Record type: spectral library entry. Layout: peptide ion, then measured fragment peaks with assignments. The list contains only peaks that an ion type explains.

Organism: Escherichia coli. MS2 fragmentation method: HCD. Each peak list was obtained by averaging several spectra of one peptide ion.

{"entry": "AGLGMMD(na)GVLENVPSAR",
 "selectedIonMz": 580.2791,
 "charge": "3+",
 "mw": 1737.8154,
 "mz": [129.0668, 158.0936, 159.0776, 169.1346, 175.1200, 185.0932, 185.1661, 186.1247, 197.1296, 213.1613, 214.1200, 215.1407, 215.6254, 228.1359, 242.1515, 243.1353, 244.0944, 246.1576, 333.1899, 412.2310, 413.2165, 430.2435, 529.3137, 589.7959, 626.3291, 643.3558, 655.3147, 698.2662, 720.8366, 740.3451, 740.8376, 749.3474, 772.3990, 805.8909, 826.3588, 834.4018, 854.3520, 885.4847, 939.4443, 967.4426, 1041.5735, 1096.4843, 1182.5350, 1210.5291],
 "intensity": [5.6, 4.0, 3.8, 6.2, 28.8, 3.9, 14.3, 15.4, 8.9, 6.2, 5.2, 6.5, 14.9, 3.5, 7.2, 4.3, 4.1, 6.4, 12.7, 3.4, 11.4, 100.0, 9.1, 5.3, 4.6, 22.2, 17.8, 4.0, 13.9, 3.6, 9.0, 69.0, 12.7, 7.7, 15.0, 10.8, 16.8, 3.4, 6.9, 8.4, 4.3, 9.7, 4.4, 14.6],
 "ann": ["b2", "y1-NH3", "SA internal", "VP-CO internal", "y1", "PS internal", "VL-CO internal", "NV-CO internal", "VP internal", "VL internal", "NV internal", "LE-CO internal", "y4++", "GLG internal", "b3", "LE internal", "EN internal", "y2", "y3", "y4-H2O", "y4-NH3", "y4", "y5", "y11++", "y6-NH3", "y6", "y12++", "b7", "y13++", "y14-H2O++", "y14-NH3++", "y14++", "y7", "y15++", "a9", "y16++", "b9", "y8", "a10", "b10", "y10", "b11", "a12", "b12"]}
Chance of being right: 99%

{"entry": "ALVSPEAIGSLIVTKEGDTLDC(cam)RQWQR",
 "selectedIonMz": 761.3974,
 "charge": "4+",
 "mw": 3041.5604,
 "mz": [102.0555, 157.0969, 157.1335, 159.0912, 159.1129, 175.1193, 185.0926, 185.1286, 187.1079, 199.1076, 199.1807, 227.1029, 227.1750, 284.1963, 298.1398, 314.1348, 385.1711, 411.2247, 467.2260, 631.8082, 668.3580, 717.8276, 754.7114, 782.3486, 816.0873, 816.4135, 891.4607, 896.9239, 933.4443, 946.4597, 994.5011, 1002.9960, 1059.5332, 1103.0636, 1131.5735, 1188.1165, 1188.6064, 1223.6290],
 "intensity": [8.7, 7.1, 74.8, 8.5, 6.2, 8.5, 10.1, 100.0, 21.2, 12.0, 16.1, 26.9, 8.7, 22.5, 33.7, 8.4, 23.4, 9.7, 28.4, 17.3, 5.6, 7.3, 14.5, 9.8, 11.8, 19.5, 48.0, 17.2, 10.8, 24.8, 9.4, 25.6, 12.6, 14.9, 69.0, 18.2, 33.7, 17.7],
 "ann": ["Imm-E", "SP-CO internal", "a2", "Imm-W", "VS-CO internal", "y1", "SP internal", "b2", "VS internal", "PE-CO internal", "LI-CO internal", "PE internal", "LI internal", "b3", "PEA internal", "SPE internal", "SPEA internal", "PEAI internal", "y6++", "y9++", "b7", "y11++", "y19+++", "y12++", "y21+++", "y21+++ isotope", "y23+++", "y14++", "y6", "y15++", "y16-NH3++", "y16++", "y17++", "y18++", "y19++", "y20++", "y20++ isotope", "y21++"]}
Chance of being right: 99%

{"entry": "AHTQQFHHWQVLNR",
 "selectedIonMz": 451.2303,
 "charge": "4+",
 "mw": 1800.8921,
 "mz": [158.0938, 159.0929, 175.1204, 181.1099, 209.1051, 230.1153, 239.1155, 272.1373, 275.1273, 285.1371, 289.1642, 292.1428, 310.1534, 324.1484, 385.2225, 391.8556, 402.2490, 420.2023, 434.5396, 438.2150, 476.7648, 485.2293, 494.2343, 501.3183, 545.2921, 566.2735, 587.2765, 612.3508, 629.3781, 651.3033, 674.3477, 815.4622, 822.4065, 833.3829, 850.4021, 952.5172],
 "intensity": [5.3, 62.9, 35.3, 20.1, 74.3, 9.5, 5.2, 19.9, 11.3, 8.3, 43.8, 7.3, 9.4, 5.8, 8.8, 8.0, 100.0, 5.8, 6.1, 7.9, 13.3, 8.3, 18.5, 67.1, 11.0, 9.9, 11.4, 28.0, 20.8, 11.4, 9.8, 21.0, 5.4, 6.3, 16.3, 11.7],
 "ann": ["y1-NH3", "Imm-W", "y1", "a2", "b2", "TQ internal", "HT internal", "y2-NH3", "b5-NH3++", "FH internal", "y2", "b3-H2O", "b3", "HW internal", "y3-NH3", "b9+++", "y3", "b4-H2O", "b10+++", "b4", "y7++", "b8-H2O++", "b8++", "y4", "y8++", "b5", "b9++", "y5-NH3", "y5", "b10++", "y10-NH3++", "y6", "a7", "b7-NH3", "b7", "y7"]}
Chance of being right: 99%

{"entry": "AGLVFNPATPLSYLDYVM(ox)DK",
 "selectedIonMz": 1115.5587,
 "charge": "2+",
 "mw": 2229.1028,
 "mz": [101.0711, 120.0809, 129.1025, 130.0864, 136.0760, 147.1131, 214.1556, 242.1502, 270.1818, 280.1662, 283.1411, 298.1763, 313.2234, 341.2187, 361.1871, 384.1891, 409.1746, 444.2432, 458.2405, 460.2927, 461.2435, 488.2890, 508.2448, 574.3278, 585.3041, 607.3097, 671.3090, 689.3511, 786.3370, 899.4211, 1085.5240, 1149.5271, 1295.6526, 1359.6570, 1564.7999, 1565.8047],
 "intensity": [7.9, 35.3, 16.2, 7.4, 20.6, 14.8, 7.5, 100.0, 11.2, 10.2, 8.7, 19.9, 23.6, 22.8, 7.7, 6.9, 23.0, 10.6, 11.2, 11.0, 12.6, 7.6, 12.8, 11.7, 13.8, 17.0, 19.8, 26.8, 12.1, 9.6, 11.9, 12.0, 26.9, 25.2, 16.3, 17.1],
 "ann": ["a2", "Imm-F", "y1-H2O", "y1-NH3", "Imm-Y", "y1", "a3", "b3", "GLV internal", "PLS-H2O internal", "NPA internal", "PLS internal", "a4", "b4", "VFN internal", "NPAT internal", "y3", "y4-CH4SO", "VFNP internal", "a5", "PLSY internal", "b5", "y4", "PLSYL internal", "b6-NH3", "y5-CH4SO", "y5", "PLSYLD internal", "y6", "y7", "y9-CH4SO", "y9", "y11-CH4SO", "y11", "y14-CH4SO", "y14-CH4SO isotope"]}
Chance of being right: 99%